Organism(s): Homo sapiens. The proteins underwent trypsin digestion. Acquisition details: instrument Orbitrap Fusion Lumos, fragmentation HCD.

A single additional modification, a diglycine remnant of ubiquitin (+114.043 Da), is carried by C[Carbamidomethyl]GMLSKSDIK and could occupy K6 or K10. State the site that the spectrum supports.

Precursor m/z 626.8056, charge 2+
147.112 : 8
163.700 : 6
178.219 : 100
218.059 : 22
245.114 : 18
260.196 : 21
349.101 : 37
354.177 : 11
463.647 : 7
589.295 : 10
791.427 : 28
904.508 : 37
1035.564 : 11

Fits K6, not K10: y1 at 147.112 and y2 at 260.196. Position of the modification: K6. Written out: C[Carbamidomethyl]GMLSK[GG]SDIK.

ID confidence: 99%
Fragment ions:
b3: 349.101
y7: 904.508
y6: 791.427
b2: 218.059
y2: 260.196
y1: 147.112